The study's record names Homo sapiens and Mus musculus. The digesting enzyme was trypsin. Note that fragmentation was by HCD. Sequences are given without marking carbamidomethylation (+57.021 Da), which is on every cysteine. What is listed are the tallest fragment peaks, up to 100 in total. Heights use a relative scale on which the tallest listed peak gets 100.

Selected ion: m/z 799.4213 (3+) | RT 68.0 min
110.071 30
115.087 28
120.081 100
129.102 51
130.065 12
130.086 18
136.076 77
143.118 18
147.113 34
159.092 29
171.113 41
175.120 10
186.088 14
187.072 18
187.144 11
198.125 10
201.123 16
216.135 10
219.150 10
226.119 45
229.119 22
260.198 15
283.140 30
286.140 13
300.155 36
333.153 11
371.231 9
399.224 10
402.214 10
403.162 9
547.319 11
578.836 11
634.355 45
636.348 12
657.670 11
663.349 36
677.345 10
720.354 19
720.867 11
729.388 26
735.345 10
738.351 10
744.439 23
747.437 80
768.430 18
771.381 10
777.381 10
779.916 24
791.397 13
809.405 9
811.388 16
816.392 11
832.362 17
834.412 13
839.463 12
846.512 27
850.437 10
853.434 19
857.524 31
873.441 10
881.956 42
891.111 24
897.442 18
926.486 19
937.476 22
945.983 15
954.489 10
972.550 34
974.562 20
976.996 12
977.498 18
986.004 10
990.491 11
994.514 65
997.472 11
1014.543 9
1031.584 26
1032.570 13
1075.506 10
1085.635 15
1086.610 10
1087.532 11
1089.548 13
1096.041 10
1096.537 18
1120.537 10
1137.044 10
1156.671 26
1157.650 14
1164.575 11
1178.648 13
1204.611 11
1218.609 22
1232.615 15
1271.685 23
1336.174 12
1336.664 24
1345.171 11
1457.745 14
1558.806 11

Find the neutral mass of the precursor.
The value is 2395.242 Da, the product of (m/z − 1.00728) and 3.

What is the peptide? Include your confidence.
LDVSKPTNAYEFGQVLSTISAR
Estimated probability: 0.99

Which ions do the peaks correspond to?
| m/z | ion |
|---|---|
| 175.12 | y1 +R |
| 547.32 | y5 |
| 634.36 | y6 +S |
| 747.44 | y7 +L |
| 846.51 | y8 +V |
| 974.56 | y9 +Q |
| 1031.58 | y10 +G |
| 1178.65 | y11 +F |
| 229.12 | b2 +LD |
| 926.49 | b9 |
| 1089.55 | b10 +Y |
| 1218.61 | b11 +E |
| 881.96 | b16^2 |
| 1014.54 | y10-NH3 |
| 873.44 | b16-NH3^2 |
| 201.12 | a2 |
| 120.08 | imm F |
| 136.08 | imm Y |